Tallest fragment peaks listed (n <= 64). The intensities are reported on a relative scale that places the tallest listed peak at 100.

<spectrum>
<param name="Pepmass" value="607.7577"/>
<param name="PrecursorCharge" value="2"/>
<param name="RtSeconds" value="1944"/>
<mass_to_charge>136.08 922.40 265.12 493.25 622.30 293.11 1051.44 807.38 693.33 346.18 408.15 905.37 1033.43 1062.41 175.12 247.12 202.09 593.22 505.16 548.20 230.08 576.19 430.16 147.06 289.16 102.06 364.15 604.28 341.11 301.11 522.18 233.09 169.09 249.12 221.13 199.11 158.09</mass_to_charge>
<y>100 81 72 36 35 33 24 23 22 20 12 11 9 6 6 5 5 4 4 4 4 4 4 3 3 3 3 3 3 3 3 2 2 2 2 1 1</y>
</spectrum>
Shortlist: {"YEDNAEFGNR": "99%"}
Chemical formula: C51H71N15O20
Monoisotopic mass: 1213.5000 Da
Precursor neutral mass: 1213.501 Da
Order not shown by the fragments: none
Annotation: 175.12: y1; 289.16: y2; 346.18: y3; 493.25: y4; 622.30: y5; 693.33: y6; 807.38: y7; 922.40: y8; 1051.44: y9; 293.11: b2; 522.18: b4; 593.22: b5; 158.09: y1-NH3; 604.28: y5-H2O; 905.37: y8-NH3; 1033.43: y9-H2O; 576.19: b5-NH3; 265.12: a2; 230.08: internal DN; 301.11: internal DNA; 430.16: internal EDNA; 102.06: immonium E; 136.08: immonium Y

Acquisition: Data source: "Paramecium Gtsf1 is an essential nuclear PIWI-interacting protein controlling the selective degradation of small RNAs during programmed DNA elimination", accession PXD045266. Taxonomy: Paramecium triaurelia. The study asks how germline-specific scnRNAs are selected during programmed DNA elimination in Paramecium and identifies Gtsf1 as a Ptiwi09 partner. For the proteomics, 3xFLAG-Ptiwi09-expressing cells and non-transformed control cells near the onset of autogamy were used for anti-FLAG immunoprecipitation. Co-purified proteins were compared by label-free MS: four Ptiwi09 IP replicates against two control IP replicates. Conditions of this sample: strain: 51; material: whole cells; time: about 1.5 h before onset of autogamy; extract: anti-FLAG immunoprecipitation. Protease for the digest: trypsin. Data were collected on LTQ Orbitrap Elite.